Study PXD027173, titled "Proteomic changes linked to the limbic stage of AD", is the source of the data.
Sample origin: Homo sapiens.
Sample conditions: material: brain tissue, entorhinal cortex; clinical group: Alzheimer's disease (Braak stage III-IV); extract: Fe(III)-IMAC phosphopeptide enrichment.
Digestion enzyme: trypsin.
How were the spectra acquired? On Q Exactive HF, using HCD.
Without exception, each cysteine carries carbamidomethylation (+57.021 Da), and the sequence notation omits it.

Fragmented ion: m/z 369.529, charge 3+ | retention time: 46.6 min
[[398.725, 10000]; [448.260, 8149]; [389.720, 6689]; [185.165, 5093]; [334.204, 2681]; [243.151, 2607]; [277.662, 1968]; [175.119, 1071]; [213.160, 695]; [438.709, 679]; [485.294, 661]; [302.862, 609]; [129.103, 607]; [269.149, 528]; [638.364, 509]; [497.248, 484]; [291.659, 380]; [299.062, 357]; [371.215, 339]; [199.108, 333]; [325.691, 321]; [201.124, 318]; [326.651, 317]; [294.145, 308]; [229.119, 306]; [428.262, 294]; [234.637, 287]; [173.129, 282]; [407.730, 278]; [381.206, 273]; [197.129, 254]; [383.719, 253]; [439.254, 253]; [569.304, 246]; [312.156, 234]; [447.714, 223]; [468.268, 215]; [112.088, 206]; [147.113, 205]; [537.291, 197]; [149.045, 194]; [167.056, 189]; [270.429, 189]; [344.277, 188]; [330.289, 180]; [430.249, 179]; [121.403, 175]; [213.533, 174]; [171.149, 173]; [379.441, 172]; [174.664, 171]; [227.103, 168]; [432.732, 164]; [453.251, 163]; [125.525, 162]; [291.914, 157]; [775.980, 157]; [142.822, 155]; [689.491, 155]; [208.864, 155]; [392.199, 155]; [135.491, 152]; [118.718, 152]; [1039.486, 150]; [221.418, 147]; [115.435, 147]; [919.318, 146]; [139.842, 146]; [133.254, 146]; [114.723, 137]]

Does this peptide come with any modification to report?
Yes, it bears phosphorylation on S5.

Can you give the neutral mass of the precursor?
Multiplying (m/z − 1.00728) by 3 gives a neutral mass of 1105.565 Da.

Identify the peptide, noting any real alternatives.
- LVELS(+79.97)PGRR - 99%

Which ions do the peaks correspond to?
y1 175.119, y4 485.294, y4(2+) 243.151, y5(2+) 326.651, y7(2+) 447.714, y8(2+) 497.248, b2 213.160, y3-NH3 371.215, y4-NH3 468.268, y4-NH3(2+) 234.637, y5-H3PO4(2+) 277.662, y6-H3PO4(2+) 334.204, y7-H3PO4(2+) 398.725, y7-H2O(2+) 438.709, y8-H3PO4(2+) 448.260, a2 185.165, internal VE-CO 201.124, internal VE 229.119, immonium R-NH3 112.088

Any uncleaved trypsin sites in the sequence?
Count: 1. Location: after R8.

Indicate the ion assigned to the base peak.
The annotation at m/z 398.725 is y7-H3PO4(2+), which stands for the last 7 residues (ELSPGRR), charge 2+ after loss of phosphoric acid.

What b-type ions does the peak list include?
b2.

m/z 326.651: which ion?
m/z 326.651, ion y5(2+), the last 5 residues (SPGRR), charge 2+.